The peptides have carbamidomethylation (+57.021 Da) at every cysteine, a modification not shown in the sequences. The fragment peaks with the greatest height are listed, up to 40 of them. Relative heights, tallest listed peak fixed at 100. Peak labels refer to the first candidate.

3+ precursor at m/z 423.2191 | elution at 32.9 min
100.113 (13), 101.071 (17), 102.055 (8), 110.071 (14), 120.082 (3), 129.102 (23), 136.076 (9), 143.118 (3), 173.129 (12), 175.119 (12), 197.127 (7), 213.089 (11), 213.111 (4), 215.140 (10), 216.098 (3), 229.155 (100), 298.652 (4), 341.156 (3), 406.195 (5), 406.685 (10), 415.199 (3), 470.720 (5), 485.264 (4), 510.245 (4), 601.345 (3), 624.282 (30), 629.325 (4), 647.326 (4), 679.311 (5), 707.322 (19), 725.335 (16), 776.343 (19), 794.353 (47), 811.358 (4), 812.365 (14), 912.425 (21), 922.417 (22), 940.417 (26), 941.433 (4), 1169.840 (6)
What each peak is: [(229.155, "y2 +PL"), (510.245, "b4"), (624.282, "b5 +N"), (725.335, "b6 +T"), (812.365, "b7 +S"), (406.685, "b7(2+)"), (940.417, "b8 +Q"), (470.720, "b8(2+)"), (707.322, "b6-H2O"), (794.353, "b7-H2O"), (922.417, "b8-H2O"), (912.425, "a8"), (197.127, "internal VP"), (216.098, "internal NT"), (101.071, "Imm-Q"), (102.055, "Imm-E"), (110.071, "Imm-H")]
Best match: SRHENTSQVPL
Est. probability: 99%
Modified residues: none
Monoisotopic mass: 1266.6317 Da
Precursor mass error: +3.0 ppm
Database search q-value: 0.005
Neutral mass: 1266.635 Da
Cleavage: one end was not made by the enzyme
Residues the ladder does not order: S1-E4, P10-L11

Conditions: Cleavage enzyme: trypsin. Acquired on Q Exactive HF.